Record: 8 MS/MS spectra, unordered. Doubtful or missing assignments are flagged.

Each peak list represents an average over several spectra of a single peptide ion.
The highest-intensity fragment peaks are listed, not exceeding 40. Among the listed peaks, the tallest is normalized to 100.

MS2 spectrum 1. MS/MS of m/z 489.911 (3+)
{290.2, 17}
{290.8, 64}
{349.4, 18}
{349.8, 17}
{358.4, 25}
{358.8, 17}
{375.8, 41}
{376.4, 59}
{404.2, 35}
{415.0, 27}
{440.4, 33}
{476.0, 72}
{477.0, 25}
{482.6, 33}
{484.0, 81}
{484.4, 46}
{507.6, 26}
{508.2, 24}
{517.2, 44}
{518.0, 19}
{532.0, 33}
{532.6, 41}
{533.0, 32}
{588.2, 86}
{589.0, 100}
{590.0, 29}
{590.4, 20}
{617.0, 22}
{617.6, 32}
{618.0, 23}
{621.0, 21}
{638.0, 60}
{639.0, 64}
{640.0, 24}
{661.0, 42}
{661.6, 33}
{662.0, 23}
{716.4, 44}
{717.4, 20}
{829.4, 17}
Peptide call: M(+15.99)SADSMLQALLGSK
Confidence: 0.55
Next best: MSADSM(+15.99)LQALLGSK (prob. 0.45)
Matched peaks under the best match:
{290.2, 17} [unknown]
{290.8, 64} [y3]
{349.4, 18} [unknown]
{349.8, 17} [unknown]
{358.4, 25} [y7(2+)]
{358.8, 17} [unknown]
{375.8, 41} [unknown]
{376.4, 59} [b7(2+)]
{404.2, 35} [y4]
{415.0, 27} [y8(2+)]
{440.4, 33} [b8(2+)]
{476.0, 72} [b9(2+)]
{477.0, 25} [unknown]
{482.6, 33} [unknown]
{484.0, 81} [prec-H2O(3+)]
{484.4, 46} [unknown]
{507.6, 26} [unknown]
{508.2, 24} [b5]
{517.2, 44} [y5]
{518.0, 19} [unknown]
{532.0, 33} [unknown]
{532.6, 41} [b10(2+)]
{533.0, 32} [unknown]
{588.2, 86} [y6]
{589.0, 100} [unknown]
{590.0, 29} [unknown]
{590.4, 20} [unknown]
{617.0, 22} [unknown]
{617.6, 32} [unknown]
{618.0, 23} [b12(2+)]
{621.0, 21} [b6-H2O]
{638.0, 60} [unknown]
{639.0, 64} [b6]
{640.0, 24} [b6 M+1]
{661.0, 42} [unknown]
{661.6, 33} [b13(2+)]
{662.0, 23} [unknown]
{716.4, 44} [y7]
{717.4, 20} [y7 M+1]
{829.4, 17} [y8]

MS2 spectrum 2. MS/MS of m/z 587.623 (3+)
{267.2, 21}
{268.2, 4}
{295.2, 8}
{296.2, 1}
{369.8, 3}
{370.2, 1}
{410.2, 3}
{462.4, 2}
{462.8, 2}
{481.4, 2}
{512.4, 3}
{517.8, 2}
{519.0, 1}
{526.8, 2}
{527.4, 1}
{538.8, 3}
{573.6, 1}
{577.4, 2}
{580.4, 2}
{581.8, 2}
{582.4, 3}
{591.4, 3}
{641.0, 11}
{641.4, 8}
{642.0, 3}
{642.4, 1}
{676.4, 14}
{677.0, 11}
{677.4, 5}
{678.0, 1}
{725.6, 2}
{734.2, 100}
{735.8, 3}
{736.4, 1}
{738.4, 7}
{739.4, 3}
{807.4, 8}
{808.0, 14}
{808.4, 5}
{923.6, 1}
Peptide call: FFDAVEEGKPEAFFK
Confidence: 0.99
Next best: -
Chemical formula: C85H117N17O24
Theoretical neutral mass: 1759.8457 Da
Share of listed intensity explained: 72%
Cleavages seen: 8 of 14
Matched peaks:
{267.2, 21} [a2]
{268.2, 4} [unknown]
{295.2, 8} [b2]
{296.2, 1} [unknown]
{369.8, 3} [y6(2+)]
{370.2, 1} [unknown]
{410.2, 3} [b3]
{462.4, 2} [y8(2+)]
{462.8, 2} [unknown]
{481.4, 2} [unknown]
{512.4, 3} [unknown]
{517.8, 2} [y9-H2O(2+)]
{519.0, 1} [unknown]
{526.8, 2} [unknown]
{527.4, 1} [unknown]
{538.8, 3} [unknown]
{573.6, 1} [unknown]
{577.4, 2} [unknown]
{580.4, 2} [b5]
{581.8, 2} [unknown]
{582.4, 3} [unknown]
{591.4, 3} [y10(2+)]
{641.0, 11} [y11(2+)]
{641.4, 8} [y5]
{642.0, 3} [unknown]
{642.4, 1} [unknown]
{676.4, 14} [y12(2+)]
{677.0, 11} [unknown]
{677.4, 5} [unknown]
{678.0, 1} [unknown]
{725.6, 2} [unknown]
{734.2, 100} [y13(2+) or b13(2+)]
{735.8, 3} [unknown]
{736.4, 1} [unknown]
{738.4, 7} [y6]
{739.4, 3} [y6 M+1]
{807.4, 8} [y14(2+)]
{808.0, 14} [unknown]
{808.4, 5} [unknown]
{923.6, 1} [unknown]

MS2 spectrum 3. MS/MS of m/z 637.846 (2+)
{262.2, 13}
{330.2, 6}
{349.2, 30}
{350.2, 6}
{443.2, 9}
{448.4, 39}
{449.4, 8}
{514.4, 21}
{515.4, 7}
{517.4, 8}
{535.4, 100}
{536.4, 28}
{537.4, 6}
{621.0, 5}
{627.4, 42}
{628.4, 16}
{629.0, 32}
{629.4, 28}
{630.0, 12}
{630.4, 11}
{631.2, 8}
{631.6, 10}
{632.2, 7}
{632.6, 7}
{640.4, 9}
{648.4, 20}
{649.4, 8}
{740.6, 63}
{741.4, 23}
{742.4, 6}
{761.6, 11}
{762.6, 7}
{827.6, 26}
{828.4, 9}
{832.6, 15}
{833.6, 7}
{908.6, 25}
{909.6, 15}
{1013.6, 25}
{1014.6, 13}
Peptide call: (+42.01)-ASEIALLSVSDK
Confidence: 0.99
Next best: -
Chemical formula: C55H95N13O21
Theoretical neutral mass: 1273.6765 Da
Share of listed intensity explained: 84%
Cleavages seen: 8 of 11
Matched peaks:
{262.2, 13} [y2]
{330.2, 6} [b3]
{349.2, 30} [y3]
{350.2, 6} [y3 M+1]
{443.2, 9} [b4]
{448.4, 39} [y4]
{449.4, 8} [y4 M+1]
{514.4, 21} [b5]
{515.4, 7} [b5 M+1]
{517.4, 8} [y5-H2O]
{535.4, 100} [y5]
{536.4, 28} [y5 M+1]
{537.4, 6} [unknown]
{621.0, 5} [unknown]
{627.4, 42} [b6]
{628.4, 16} [b6 M+1]
{629.0, 32} [prec-H2O(2+)]
{629.4, 28} [unknown]
{630.0, 12} [unknown]
{630.4, 11} [unknown]
{631.2, 8} [unknown]
{631.6, 10} [unknown]
{632.2, 7} [unknown]
{632.6, 7} [unknown]
{640.4, 9} [unknown]
{648.4, 20} [y6]
{649.4, 8} [y6 M+1]
{740.6, 63} [b7]
{741.4, 23} [b7 M+1]
{742.4, 6} [unknown]
{761.6, 11} [y7]
{762.6, 7} [unknown]
{827.6, 26} [b8]
{828.4, 9} [b8 M+1]
{832.6, 15} [y8]
{833.6, 7} [y8 M+1]
{908.6, 25} [b9-H2O]
{909.6, 15} [b9-H2O M+1]
{1013.6, 25} [b10]
{1014.6, 13} [b10 M+1]

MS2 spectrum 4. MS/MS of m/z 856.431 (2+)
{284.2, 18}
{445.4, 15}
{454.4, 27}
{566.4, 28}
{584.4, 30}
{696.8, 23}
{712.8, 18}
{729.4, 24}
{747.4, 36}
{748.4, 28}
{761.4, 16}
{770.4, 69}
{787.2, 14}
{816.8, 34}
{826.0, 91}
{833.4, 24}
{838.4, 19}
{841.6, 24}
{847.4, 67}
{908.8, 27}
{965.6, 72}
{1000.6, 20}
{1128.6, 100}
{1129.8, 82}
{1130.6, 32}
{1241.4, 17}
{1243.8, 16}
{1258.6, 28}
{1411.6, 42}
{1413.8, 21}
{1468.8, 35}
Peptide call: GDKPADYGPVEEPLPK
Confidence: 0.99
Next best: -
Chemical formula: C77H118N18O26
Theoretical neutral mass: 1710.8465 Da
Share of listed intensity explained: 57%
Cleavages seen: 8 of 15
Matched peaks:
{284.2, 18} [b3-NH3]
{445.4, 15} [unknown]
{454.4, 27} [y4]
{566.4, 28} [y5-NH3 or b6-H2O]
{584.4, 30} [b6]
{696.8, 23} [unknown]
{712.8, 18} [unknown]
{729.4, 24} [b7-H2O]
{747.4, 36} [b7]
{748.4, 28} [unknown]
{761.4, 16} [y14-H2O(2+)]
{770.4, 69} [y14(2+)]
{787.2, 14} [unknown]
{816.8, 34} [unknown]
{826.0, 91} [unknown]
{833.4, 24} [unknown]
{838.4, 19} [unknown]
{841.6, 24} [unknown]
{847.4, 67} [prec-H2O(2+)]
{908.8, 27} [unknown]
{965.6, 72} [y9]
{1000.6, 20} [b10]
{1128.6, 100} [y10]
{1129.8, 82} [unknown]
{1130.6, 32} [unknown]
{1241.4, 17} [unknown]
{1243.8, 16} [y11]
{1258.6, 28} [b12]
{1411.6, 42} [y13]
{1413.8, 21} [unknown]
{1468.8, 35} [b14]

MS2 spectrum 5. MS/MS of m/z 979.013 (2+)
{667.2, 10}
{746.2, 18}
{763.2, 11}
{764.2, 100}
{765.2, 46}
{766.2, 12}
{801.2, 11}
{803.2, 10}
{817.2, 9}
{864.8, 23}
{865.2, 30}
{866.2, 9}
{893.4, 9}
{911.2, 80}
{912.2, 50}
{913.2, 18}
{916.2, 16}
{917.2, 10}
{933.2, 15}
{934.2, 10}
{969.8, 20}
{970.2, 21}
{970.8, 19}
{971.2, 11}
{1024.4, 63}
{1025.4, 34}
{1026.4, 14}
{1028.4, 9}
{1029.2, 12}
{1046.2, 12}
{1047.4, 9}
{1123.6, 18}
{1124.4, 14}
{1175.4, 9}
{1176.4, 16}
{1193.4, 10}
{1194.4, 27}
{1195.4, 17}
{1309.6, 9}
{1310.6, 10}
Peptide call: LDANSFDAVIFPGGHGIVK
Confidence: 0.90
Next best: -
Chemical formula: C90H137N23O26
Theoretical neutral mass: 1956.0105 Da
Share of listed intensity explained: 77%
Cleavages seen: 8 of 18
Matched peaks:
{667.2, 10} [y7]
{746.2, 18} [y8-H2O or b7-NH3]
{763.2, 11} [b7]
{764.2, 100} [y8]
{765.2, 46} [y8 M+1]
{766.2, 12} [unknown]
{801.2, 11} [unknown]
{803.2, 10} [unknown]
{817.2, 9} [b8-NH3]
{864.8, 23} [unknown]
{865.2, 30} [y17(2+)]
{866.2, 9} [unknown]
{893.4, 9} [unknown]
{911.2, 80} [y9]
{912.2, 50} [y9 M+1]
{913.2, 18} [unknown]
{916.2, 16} [b9-NH3]
{917.2, 10} [b9-NH3 M+1]
{933.2, 15} [b9]
{934.2, 10} [b9 M+1]
{969.8, 20} [prec-H2O(2+)]
{970.2, 21} [unknown]
{970.8, 19} [unknown]
{971.2, 11} [unknown]
{1024.4, 63} [y10]
{1025.4, 34} [y10 M+1]
{1026.4, 14} [unknown]
{1028.4, 9} [b10-H2O]
{1029.2, 12} [b10-NH3]
{1046.2, 12} [b10]
{1047.4, 9} [unknown]
{1123.6, 18} [y11]
{1124.4, 14} [y11 M+1]
{1175.4, 9} [b11-H2O]
{1176.4, 16} [unknown]
{1193.4, 10} [b11]
{1194.4, 27} [y12]
{1195.4, 17} [y12 M+1]
{1309.6, 9} [y13]
{1310.6, 10} [unknown]

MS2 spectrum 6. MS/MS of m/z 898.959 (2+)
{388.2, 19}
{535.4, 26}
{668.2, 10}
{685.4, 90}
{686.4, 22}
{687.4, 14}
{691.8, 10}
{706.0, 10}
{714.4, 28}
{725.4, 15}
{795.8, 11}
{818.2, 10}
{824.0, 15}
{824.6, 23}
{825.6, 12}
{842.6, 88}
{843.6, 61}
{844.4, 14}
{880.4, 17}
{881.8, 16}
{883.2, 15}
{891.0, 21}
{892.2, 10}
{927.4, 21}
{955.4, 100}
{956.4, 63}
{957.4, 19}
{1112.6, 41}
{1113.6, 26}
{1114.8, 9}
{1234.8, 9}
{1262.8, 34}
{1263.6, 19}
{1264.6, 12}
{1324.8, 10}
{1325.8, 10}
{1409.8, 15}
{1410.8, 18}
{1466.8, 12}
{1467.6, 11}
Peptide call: GQMRPDAAQPPIFGPSK
Confidence: 0.90
Next best: -
Chemical formula: C79H125N23O23S
Theoretical neutral mass: 1795.9039 Da
Share of listed intensity explained: 67%
Cleavages seen: 6 of 16
Matched peaks:
{388.2, 19} [y4]
{535.4, 26} [y5]
{668.2, 10} [b6-NH3]
{685.4, 90} [b6]
{686.4, 22} [b6 M+1]
{687.4, 14} [unknown]
{691.8, 10} [unknown]
{706.0, 10} [unknown]
{714.4, 28} [unknown]
{725.4, 15} [unknown]
{795.8, 11} [unknown]
{818.2, 10} [unknown]
{824.0, 15} [unknown]
{824.6, 23} [y8-H2O]
{825.6, 12} [y8-H2O M+1]
{842.6, 88} [y8]
{843.6, 61} [y8 M+1]
{844.4, 14} [unknown]
{880.4, 17} [unknown]
{881.8, 16} [unknown]
{883.2, 15} [unknown]
{891.0, 21} [unknown]
{892.2, 10} [unknown]
{927.4, 21} [unknown]
{955.4, 100} [b9]
{956.4, 63} [b9 M+1]
{957.4, 19} [unknown]
{1112.6, 41} [y11]
{1113.6, 26} [y11 M+1]
{1114.8, 9} [unknown]
{1234.8, 9} [unknown]
{1262.8, 34} [b12]
{1263.6, 19} [unknown]
{1264.6, 12} [unknown]
{1324.8, 10} [y13]
{1325.8, 10} [y13 M+1]
{1409.8, 15} [b13]
{1410.8, 18} [unknown]
{1466.8, 12} [b14]
{1467.6, 11} [unknown]

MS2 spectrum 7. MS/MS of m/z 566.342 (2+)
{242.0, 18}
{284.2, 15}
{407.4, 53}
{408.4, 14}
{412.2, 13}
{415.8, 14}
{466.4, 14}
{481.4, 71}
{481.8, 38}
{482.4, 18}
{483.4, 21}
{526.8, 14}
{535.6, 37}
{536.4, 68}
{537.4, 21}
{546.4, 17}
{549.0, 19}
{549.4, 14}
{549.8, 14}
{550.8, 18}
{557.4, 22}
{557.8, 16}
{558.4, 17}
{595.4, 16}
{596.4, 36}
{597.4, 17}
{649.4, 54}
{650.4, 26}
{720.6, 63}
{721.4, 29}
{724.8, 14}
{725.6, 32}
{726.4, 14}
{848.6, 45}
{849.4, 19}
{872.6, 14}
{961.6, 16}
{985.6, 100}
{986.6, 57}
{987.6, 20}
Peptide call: GLLQAIEFLK
Confidence: 0.99
Next best: -
Chemical formula: C54H90N12O14
Theoretical neutral mass: 1130.6699 Da
Share of listed intensity explained: 73%
Cleavages seen: 8 of 9
Matched peaks:
{242.0, 18} [unknown]
{284.2, 15} [b3]
{407.4, 53} [y3]
{408.4, 14} [y3 M+1]
{412.2, 13} [b4]
{415.8, 14} [unknown]
{466.4, 14} [b5-NH3]
{481.4, 71} [y8(2+)]
{481.8, 38} [unknown]
{482.4, 18} [unknown]
{483.4, 21} [b5]
{526.8, 14} [unknown]
{535.6, 37} [unknown]
{536.4, 68} [y4]
{537.4, 21} [y4 M+1]
{546.4, 17} [unknown]
{549.0, 19} [unknown]
{549.4, 14} [unknown]
{549.8, 14} [unknown]
{550.8, 18} [unknown]
{557.4, 22} [prec-H2O(2+)]
{557.8, 16} [unknown]
{558.4, 17} [unknown]
{595.4, 16} [unknown]
{596.4, 36} [b6]
{597.4, 17} [b6 M+1]
{649.4, 54} [y5]
{650.4, 26} [y5 M+1]
{720.6, 63} [y6]
{721.4, 29} [y6 M+1]
{724.8, 14} [unknown]
{725.6, 32} [b7]
{726.4, 14} [b7 M+1]
{848.6, 45} [y7]
{849.4, 19} [y7 M+1]
{872.6, 14} [b8]
{961.6, 16} [y8]
{985.6, 100} [b9]
{986.6, 57} [b9 M+1]
{987.6, 20} [unknown]

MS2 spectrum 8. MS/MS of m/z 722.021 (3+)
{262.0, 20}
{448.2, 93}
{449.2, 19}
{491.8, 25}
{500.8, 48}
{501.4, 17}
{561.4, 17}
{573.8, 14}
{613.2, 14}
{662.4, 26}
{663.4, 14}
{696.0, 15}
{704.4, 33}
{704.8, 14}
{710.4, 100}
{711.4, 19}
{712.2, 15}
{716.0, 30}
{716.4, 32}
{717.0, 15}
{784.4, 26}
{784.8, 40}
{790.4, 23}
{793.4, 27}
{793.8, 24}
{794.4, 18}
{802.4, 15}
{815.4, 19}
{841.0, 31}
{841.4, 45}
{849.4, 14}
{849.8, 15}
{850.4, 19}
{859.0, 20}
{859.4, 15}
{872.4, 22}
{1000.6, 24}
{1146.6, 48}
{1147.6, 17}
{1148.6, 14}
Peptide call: EAGYNMIHFTPLQTLGESR
Confidence: 0.90
Next best: -
Chemical formula: C95H146N26O30S
Theoretical neutral mass: 2163.0419 Da
Share of listed intensity explained: 44%
Cleavages seen: 8 of 18
Matched peaks:
{262.0, 20} [y2]
{448.2, 93} [y4]
{449.2, 19} [y4 M+1]
{491.8, 25} [y9-H2O(2+)]
{500.8, 48} [y9(2+)]
{501.4, 17} [unknown]
{561.4, 17} [y5]
{573.8, 14} [b10-H2O(2+)]
{613.2, 14} [unknown]
{662.4, 26} [y6]
{663.4, 14} [y6 M+1]
{696.0, 15} [unknown]
{704.4, 33} [unknown]
{704.8, 14} [unknown]
{710.4, 100} [unknown]
{711.4, 19} [unknown]
{712.2, 15} [unknown]
{716.0, 30} [unknown]
{716.4, 32} [prec-H2O(3+)]
{717.0, 15} [unknown]
{784.4, 26} [unknown]
{784.8, 40} [unknown]
{790.4, 23} [y7]
{793.4, 27} [b14-H2O(2+)]
{793.8, 24} [unknown]
{794.4, 18} [unknown]
{802.4, 15} [b14(2+)]
{815.4, 19} [y14(2+)]
{841.0, 31} [unknown]
{841.4, 45} [unknown]
{849.4, 14} [unknown]
{849.8, 15} [unknown]
{850.4, 19} [unknown]
{859.0, 20} [b15(2+)]
{859.4, 15} [unknown]
{872.4, 22} [y15(2+)]
{1000.6, 24} [y9]
{1146.6, 48} [unknown]
{1147.6, 17} [unknown]
{1148.6, 14} [unknown]

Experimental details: The sample comes from Danio rerio. Method used for fragmentation: CID. Low-resolution MS/MS; allow 0.5 m/z on fragment masses.